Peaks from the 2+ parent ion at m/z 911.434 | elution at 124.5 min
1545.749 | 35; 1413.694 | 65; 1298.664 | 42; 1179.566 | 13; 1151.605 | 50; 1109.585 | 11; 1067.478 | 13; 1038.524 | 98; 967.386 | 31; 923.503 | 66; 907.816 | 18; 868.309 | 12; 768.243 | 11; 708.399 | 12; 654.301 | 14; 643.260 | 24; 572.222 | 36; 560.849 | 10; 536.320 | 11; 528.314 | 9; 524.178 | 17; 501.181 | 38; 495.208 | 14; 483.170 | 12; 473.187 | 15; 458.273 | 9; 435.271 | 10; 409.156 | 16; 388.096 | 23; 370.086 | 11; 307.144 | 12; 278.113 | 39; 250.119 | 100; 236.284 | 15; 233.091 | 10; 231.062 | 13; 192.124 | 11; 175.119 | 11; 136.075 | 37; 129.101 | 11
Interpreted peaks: y(1) at 175.119, y(3) at 435.271, y(4) at 536.320, y(6) at 708.399, y(8) at 923.503, y(9) at 1038.524, y(10) at 1151.605, y(11) at 1298.664, y(12) at 1413.694, b(2) at 278.113, b(3) at 409.156, b(4) at 524.178, a(2) at 250.119, Y immonium at 136.075
Leading candidate: NYMDFLDSQTATFIR, good
PTMs: none | Theoretical neutral mass: 1820.8403 Da | Intensity explained: 57% | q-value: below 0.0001

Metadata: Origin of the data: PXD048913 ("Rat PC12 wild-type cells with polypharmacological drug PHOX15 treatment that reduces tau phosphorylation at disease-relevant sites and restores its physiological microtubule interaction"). Species sampled: Rattus norvegicus. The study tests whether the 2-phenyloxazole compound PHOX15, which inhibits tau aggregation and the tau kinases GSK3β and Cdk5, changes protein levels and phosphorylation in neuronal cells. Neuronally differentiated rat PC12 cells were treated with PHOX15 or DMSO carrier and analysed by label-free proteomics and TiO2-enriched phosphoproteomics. Digestion of the proteins employed trypsin. The instrument was Q Exactive.